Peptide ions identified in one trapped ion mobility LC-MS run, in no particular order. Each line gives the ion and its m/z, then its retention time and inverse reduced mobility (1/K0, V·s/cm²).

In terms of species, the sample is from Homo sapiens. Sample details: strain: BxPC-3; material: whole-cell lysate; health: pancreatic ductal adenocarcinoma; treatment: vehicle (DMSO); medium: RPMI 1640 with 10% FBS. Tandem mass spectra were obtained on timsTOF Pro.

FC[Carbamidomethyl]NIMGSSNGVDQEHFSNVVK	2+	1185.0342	32.3	1.219
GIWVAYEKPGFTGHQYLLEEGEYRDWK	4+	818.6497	38.2	0.996
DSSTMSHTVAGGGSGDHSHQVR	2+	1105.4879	12.0	1.114
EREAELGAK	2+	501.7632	10.9	0.803
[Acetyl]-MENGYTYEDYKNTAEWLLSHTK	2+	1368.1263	48.4	1.316
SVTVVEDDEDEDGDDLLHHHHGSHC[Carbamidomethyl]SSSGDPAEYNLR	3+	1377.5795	26.2	1.123
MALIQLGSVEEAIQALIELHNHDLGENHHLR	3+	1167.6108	56.0	1.219
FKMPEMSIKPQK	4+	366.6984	26.2	0.707
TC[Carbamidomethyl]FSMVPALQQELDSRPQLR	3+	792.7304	42.3	0.904
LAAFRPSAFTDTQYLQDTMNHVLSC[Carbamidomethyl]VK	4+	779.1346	50.0	0.976
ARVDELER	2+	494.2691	13.7	0.813
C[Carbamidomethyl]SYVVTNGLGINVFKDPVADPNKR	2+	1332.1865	38.3	1.319
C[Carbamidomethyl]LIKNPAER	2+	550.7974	17.2	0.881
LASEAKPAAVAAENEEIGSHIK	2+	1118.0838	23.9	1.190
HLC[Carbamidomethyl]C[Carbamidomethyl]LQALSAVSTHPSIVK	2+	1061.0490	31.7	1.251
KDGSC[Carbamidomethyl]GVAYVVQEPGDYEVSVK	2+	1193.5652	32.3	1.213
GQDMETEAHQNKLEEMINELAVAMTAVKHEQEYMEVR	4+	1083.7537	53.9	1.149
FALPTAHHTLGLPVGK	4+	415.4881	31.6	0.793
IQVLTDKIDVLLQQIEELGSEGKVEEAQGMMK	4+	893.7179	58.0	1.022
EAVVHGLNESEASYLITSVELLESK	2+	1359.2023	52.7	1.323
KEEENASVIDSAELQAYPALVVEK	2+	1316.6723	40.6	1.306
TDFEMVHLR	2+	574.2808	29.2	0.871
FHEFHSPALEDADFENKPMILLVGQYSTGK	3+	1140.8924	42.8	1.085
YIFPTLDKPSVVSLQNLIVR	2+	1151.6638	50.8	1.242
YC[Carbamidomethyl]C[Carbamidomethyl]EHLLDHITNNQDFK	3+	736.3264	29.8	0.877
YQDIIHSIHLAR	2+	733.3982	29.9	1.019
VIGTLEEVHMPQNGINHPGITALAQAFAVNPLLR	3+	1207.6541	51.8	1.133
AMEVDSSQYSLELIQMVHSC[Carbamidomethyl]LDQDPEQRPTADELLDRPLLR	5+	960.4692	52.1	1.086
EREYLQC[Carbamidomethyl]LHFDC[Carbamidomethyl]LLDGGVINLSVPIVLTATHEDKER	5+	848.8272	52.9	1.032
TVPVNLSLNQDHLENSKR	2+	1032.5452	25.7	1.181
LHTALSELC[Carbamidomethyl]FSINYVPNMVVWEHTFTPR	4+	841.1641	54.1	1.022
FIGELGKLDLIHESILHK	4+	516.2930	39.8	0.773
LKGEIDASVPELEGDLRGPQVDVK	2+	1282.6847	36.3	1.265
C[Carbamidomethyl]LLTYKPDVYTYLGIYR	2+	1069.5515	44.8	1.209
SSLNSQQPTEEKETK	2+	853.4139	11.9	1.044
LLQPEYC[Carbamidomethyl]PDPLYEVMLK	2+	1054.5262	49.9	1.176
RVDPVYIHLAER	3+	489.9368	24.9	0.787
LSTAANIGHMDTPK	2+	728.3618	21.2	1.036
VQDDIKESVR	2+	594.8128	14.6	0.913
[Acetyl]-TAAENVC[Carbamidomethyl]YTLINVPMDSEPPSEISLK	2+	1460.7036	53.7	1.380
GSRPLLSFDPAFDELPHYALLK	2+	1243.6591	48.2	1.286
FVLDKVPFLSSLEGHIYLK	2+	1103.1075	51.2	1.224
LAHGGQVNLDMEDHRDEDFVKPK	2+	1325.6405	23.0	1.231
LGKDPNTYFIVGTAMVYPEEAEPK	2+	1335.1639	42.9	1.289
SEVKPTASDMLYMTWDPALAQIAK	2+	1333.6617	49.4	1.339
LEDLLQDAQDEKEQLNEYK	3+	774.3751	36.6	0.887
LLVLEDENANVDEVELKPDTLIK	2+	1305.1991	44.1	1.369
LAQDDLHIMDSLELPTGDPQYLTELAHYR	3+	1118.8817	50.5	1.065
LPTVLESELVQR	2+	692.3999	37.7	0.969
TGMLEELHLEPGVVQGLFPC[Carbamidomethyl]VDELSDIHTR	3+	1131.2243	54.1	1.080
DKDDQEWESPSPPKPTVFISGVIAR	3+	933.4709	41.1	0.974
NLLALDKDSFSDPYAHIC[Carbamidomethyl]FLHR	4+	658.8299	42.0	0.869
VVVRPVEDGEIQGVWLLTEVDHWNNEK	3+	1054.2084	48.6	1.171
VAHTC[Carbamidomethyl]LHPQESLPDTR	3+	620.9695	18.4	0.892